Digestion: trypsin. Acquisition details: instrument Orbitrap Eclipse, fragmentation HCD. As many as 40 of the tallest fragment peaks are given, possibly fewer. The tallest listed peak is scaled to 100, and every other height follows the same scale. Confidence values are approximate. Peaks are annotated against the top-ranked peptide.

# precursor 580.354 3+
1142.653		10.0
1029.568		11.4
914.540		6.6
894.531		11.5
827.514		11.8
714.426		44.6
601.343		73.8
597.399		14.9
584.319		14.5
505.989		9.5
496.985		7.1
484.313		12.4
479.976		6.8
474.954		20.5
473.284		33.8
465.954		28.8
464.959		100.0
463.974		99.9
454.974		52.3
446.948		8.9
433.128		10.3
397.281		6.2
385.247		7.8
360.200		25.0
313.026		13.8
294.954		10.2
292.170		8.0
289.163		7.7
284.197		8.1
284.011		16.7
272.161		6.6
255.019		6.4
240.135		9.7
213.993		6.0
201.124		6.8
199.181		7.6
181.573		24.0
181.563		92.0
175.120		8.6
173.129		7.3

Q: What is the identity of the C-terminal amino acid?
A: R (arginine).

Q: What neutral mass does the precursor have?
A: Mass (neutral) 1738.040 Da, computed as (m/z − 1.00728) × 3.

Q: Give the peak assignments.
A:
175.120,y(1)
289.163,y(2)
360.200,y(3)
473.284,y(4)
601.343,y(5)
714.426,y(6)
827.514,y(7)
914.540,y(8)
1029.568,y(9)
1142.653,y(10)
201.124,b(2)
484.313,b(5)
597.399,b(6)
584.319,y(5)-NH3
240.135,b(3)-H2O
894.531,b(9)-H2O
173.129,a(2)
272.161,internal-TGI
284.197,internal-GIL
385.247,internal-TGIL
397.281,internal-GILL

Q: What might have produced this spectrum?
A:
1. VTGILLLDSLIQLANR: 0.99

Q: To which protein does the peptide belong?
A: Nucleoporin NUP192 (NUP192, P47054), residues 1454 to 1469.